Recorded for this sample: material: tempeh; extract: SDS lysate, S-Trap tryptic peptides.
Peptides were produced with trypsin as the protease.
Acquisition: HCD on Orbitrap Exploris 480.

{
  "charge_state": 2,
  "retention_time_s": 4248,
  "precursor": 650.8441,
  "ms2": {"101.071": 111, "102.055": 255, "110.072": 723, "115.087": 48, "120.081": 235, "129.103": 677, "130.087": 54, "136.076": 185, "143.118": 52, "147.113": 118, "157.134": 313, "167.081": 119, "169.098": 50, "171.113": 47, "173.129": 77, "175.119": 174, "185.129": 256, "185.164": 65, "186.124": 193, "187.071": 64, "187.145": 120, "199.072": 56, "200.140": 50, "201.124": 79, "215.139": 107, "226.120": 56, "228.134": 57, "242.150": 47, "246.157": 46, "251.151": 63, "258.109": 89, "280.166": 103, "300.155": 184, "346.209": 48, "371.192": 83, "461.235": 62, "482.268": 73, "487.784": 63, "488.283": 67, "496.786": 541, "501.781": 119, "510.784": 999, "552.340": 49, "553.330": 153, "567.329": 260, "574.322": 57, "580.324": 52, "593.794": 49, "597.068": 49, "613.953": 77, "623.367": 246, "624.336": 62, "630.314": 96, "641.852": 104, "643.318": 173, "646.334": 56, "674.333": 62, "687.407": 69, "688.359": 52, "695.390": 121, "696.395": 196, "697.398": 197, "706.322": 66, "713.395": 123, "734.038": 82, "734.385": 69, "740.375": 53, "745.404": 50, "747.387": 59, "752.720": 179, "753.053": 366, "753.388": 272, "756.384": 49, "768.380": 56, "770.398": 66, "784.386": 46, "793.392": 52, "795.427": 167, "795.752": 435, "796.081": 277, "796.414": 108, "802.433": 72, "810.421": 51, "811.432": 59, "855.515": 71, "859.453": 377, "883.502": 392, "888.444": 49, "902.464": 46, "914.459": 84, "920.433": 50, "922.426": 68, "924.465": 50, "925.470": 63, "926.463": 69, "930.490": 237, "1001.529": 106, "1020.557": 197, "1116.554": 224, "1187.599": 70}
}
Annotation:
129.103 → y1-H2O
130.087 → y1-NH3
147.113 → y1
157.134 → a2
185.129 → b2
186.124 → y2-H2O
300.155 → b3
346.209 → y4
371.192 → b4
461.235 → y5
574.322 → y6
687.407 → y7
802.433 → y8
859.453 → y9
930.490 → y10
1001.529 → y11
1116.554 → y12
1187.599 → y13
Peptide call: LADAAGDLLDAAGK - almost certain, 99%
Mods: none; Theoretical neutral mass: 1299.6670 Da; Error: +5.1 ppm; Share of listed intensity explained: 23%; Cleavages seen: 11 of 13; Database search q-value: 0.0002; Neutral mass: 1299.674 Da; Order not shown by the fragments: A11-G13